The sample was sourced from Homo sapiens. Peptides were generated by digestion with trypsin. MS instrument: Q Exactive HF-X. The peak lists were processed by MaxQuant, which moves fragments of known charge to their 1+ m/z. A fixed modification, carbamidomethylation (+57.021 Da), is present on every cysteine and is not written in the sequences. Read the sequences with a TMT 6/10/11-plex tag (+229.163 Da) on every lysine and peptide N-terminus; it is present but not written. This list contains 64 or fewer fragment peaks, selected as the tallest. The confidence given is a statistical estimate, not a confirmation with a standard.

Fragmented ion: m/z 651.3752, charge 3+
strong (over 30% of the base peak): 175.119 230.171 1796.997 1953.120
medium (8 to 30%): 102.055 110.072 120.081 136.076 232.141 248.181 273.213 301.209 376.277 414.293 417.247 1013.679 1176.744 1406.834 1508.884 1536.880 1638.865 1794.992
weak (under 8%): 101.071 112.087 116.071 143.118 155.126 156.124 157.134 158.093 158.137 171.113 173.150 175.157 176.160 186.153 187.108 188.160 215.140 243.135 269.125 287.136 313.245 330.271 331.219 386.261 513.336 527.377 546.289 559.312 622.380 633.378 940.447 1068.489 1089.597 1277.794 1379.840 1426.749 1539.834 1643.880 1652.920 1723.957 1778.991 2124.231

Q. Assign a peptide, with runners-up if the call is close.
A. {"ALIKEYTEEIER": "99%"}

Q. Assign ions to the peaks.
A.
imm. E 102.06
imm. R-NH3 112.09
imm. Y 136.08
y1-NH3 158.09
y1 175.12
cleaved tag 230.17
a1 273.21
y2-NH3 287.14
b1 301.21
b2 414.29
y3 417.25
b3 527.38
y4 546.29
b5 1013.68
y8 1068.49
b6 1176.74
b7 1277.79
b8 1406.83

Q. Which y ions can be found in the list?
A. y1, y3, y4 and y8.

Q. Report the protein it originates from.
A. Kinesin-like protein KIF11 (KIF11, P52732), residues 373 to 384.

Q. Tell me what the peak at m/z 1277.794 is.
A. What appears at m/z 1277.794 is b7, namely the first 7 residues (ALIKEYT), charge 1+.